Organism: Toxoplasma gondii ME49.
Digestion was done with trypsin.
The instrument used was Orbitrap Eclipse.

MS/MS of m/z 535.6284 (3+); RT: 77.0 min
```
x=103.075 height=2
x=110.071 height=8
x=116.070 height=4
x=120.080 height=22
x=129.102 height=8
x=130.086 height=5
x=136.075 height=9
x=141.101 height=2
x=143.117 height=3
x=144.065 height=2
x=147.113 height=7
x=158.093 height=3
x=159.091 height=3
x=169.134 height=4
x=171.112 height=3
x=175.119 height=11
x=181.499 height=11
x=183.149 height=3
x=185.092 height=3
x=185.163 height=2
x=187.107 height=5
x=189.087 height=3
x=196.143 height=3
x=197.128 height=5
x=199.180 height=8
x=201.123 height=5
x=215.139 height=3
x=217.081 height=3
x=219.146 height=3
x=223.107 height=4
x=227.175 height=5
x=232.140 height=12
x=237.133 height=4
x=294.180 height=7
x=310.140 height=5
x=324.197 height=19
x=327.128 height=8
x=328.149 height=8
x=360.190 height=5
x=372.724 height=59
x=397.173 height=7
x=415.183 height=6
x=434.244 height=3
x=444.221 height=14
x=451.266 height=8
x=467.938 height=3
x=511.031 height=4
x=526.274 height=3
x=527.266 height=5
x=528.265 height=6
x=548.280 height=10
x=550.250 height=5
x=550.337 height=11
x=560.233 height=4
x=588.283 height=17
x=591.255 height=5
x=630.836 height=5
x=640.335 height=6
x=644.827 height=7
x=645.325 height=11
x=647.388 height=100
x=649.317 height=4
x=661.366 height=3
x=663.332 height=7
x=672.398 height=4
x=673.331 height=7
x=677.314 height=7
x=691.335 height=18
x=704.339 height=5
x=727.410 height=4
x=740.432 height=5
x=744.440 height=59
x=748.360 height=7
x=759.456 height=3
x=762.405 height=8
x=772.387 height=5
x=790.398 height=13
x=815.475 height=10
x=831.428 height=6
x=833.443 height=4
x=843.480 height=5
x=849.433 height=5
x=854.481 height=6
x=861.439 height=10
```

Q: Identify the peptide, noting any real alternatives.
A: LPTESYVAPPVYIR
Est. probability: 98%

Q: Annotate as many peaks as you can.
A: {"Y immonium": 136.075, "int. VA-CO": 143.117, "y_1-NH3": 158.093, "int. PV-CO": 169.134, "int. VA": 171.112, "y_1": 175.119, "a_2": 183.149, "int. ES-CO": 189.087, "int. PV": 197.128, "int. ES": 217.081, "b_3-H2O": 294.180, "int. PTE-H2O": 310.140, "y_5²⁺": 324.197, "int. PTE": 328.149, "int. PVY": 360.190, "y_6²⁺": 372.724, "int. PTES": 415.183, "y_3-NH3": 434.244, "y_3": 451.266, "b_5": 528.265, "y_4": 550.337, "y_5": 647.388, "a_6": 663.332, "int. PTESYV": 677.314, "b_6": 691.335, "y_6-NH3": 727.410, "y_6": 744.440, "a_7": 762.405, "b_7-H2O": 772.387, "b_7": 790.398, "y_7": 815.475, "a_8": 833.443, "b_8": 861.439}

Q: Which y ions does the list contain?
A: y1, y3, y4, y5, y6 and y7.

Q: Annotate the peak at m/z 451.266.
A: The peak at m/z 451.266 is assigned to y_3, which represents the last 3 residues (YIR), charge 1+.